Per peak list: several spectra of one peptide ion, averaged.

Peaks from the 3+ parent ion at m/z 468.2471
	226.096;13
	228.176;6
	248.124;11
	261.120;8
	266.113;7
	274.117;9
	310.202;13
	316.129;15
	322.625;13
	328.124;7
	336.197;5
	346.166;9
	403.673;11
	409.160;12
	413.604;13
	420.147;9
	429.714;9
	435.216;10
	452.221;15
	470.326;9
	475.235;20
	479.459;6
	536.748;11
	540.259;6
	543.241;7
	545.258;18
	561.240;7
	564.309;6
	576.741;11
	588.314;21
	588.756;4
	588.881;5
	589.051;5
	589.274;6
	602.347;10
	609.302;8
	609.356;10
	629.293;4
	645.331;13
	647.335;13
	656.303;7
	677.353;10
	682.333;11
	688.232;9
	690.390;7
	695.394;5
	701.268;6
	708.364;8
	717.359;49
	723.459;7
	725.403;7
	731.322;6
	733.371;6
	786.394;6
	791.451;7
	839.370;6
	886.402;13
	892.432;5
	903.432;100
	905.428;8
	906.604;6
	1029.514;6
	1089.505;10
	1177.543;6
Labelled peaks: 452.221 is y6(2+), 475.235 is y3, 536.748 is y7-NH3(2+), 543.241 is internal ELHY, 545.258 is y7(2+), 588.314 is y4, 717.359 is y5, 886.402 is y6-NH3, 903.432 is y6, 1089.505 is y7
Match: LLSWWELHYR
How sure: 0.99
Calculated mass: 1401.7194 Da | Intensity explained: 37% | Cleavages seen: 5 of 9 | Taxon: Zea mays | Order not fixed by the main ion series: L1-S3, H8-R10

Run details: The sample was sourced from Zea mays. Note that fragmentation was by CID.